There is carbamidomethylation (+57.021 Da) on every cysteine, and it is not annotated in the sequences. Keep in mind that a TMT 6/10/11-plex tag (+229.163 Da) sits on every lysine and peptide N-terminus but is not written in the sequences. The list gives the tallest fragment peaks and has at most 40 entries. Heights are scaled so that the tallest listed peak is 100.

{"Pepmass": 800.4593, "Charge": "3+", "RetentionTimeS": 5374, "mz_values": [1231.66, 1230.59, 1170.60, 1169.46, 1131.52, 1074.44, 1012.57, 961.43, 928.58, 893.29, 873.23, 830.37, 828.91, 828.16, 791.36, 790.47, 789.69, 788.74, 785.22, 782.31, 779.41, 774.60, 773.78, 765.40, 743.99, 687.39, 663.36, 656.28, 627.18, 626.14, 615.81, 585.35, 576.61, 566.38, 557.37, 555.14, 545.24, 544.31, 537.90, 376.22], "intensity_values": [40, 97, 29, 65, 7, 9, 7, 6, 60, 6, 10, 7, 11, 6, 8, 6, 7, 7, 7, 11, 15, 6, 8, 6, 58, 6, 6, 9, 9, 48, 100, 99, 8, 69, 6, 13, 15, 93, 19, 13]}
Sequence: IITVSSMLGVPAQEEAPAK
Probability: 99%
Calculated monoisotopic mass: 2398.3547 Da; Mass error: +0.6 ppm; Taxon: Mus musculus; Residues whose order the peaks leave open: I1-V4, P11-Q13, E15-A16, P17-A18
Peaks accounted for:
m/z 376.22: y1
m/z 537.90: b8(2+)
m/z 544.31: y3
m/z 545.24: y3+i
m/z 566.38: b9(2+)
m/z 585.35: y9(2+)
m/z 615.81: b10(2+)
m/z 656.28: b4
m/z 663.36: y11(2+)
m/z 743.99: y5
m/z 785.22: y13(2+)
m/z 828.91: y14(2+)
m/z 830.37: b6
m/z 873.23: y6
m/z 928.58: b16(2+)
m/z 961.43: b7
m/z 1012.57: b18(2+)
m/z 1074.44: b8
m/z 1131.52: b9
m/z 1169.46: y9
m/z 1170.60: y9+i
m/z 1230.59: b10
m/z 1231.66: b10+i

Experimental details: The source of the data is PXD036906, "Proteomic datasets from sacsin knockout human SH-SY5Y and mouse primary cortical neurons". Origin (species): Mus musculus. Digestion protease: trypsin. Peptides were fragmented with CID. The fragment scans are low resolution (about ±0.5 m/z).